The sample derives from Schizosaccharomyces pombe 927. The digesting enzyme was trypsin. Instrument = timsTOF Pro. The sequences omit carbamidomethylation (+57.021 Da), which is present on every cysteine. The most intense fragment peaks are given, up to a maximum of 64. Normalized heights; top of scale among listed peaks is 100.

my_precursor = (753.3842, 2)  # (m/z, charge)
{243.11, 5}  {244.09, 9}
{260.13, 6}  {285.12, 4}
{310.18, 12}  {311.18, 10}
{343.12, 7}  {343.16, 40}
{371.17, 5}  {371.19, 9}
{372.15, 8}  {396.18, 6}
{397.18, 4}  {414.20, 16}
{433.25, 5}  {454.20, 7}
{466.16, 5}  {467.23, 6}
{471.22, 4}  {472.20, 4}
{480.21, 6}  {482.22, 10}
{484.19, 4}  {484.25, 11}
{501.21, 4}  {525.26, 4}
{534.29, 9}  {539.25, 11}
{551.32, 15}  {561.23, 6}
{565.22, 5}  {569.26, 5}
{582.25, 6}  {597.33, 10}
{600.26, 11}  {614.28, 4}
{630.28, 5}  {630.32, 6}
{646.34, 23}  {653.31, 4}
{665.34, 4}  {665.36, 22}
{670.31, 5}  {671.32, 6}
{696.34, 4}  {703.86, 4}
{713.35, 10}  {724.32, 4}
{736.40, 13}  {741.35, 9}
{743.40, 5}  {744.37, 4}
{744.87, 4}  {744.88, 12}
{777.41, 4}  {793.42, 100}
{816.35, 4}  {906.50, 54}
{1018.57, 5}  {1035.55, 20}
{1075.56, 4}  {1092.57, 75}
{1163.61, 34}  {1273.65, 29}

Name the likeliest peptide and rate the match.
VDQAGELGANQIYK
Confidence: near certain

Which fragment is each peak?
| m/z | ion |
|---|---|
| 243.11 | int. NQ |
| 244.09 | int. DQ |
| 310.18 | y2 |
| 343.16 | b3 |
| 371.17 | int. GANQ |
| 371.19 | int. AGEL |
| 372.15 | int. DQAG |
| 396.18 | b4-H2O |
| 397.18 | b4-NH3 |
| 414.20 | b4 |
| 454.20 | b5-NH3 |
| 471.22 | b5 |
| 534.29 | y4-NH3 |
| 551.32 | y4 |
| 582.25 | b6-H2O |
| 600.26 | b6 |
| 646.34 | y12^2+ |
| 665.36 | y5 |
| 703.86 | y13^2+ |
| 713.35 | b7 |
| 736.40 | y6 |
| 744.37 | p-H2O^2+ |
| 744.87 | p-NH3^2+ |
| 793.42 | y7 |
| 906.50 | y8 |
| 1035.55 | y9 |
| 1092.57 | y10 |
| 1163.61 | y11 |
| 1273.65 | y12-H2O |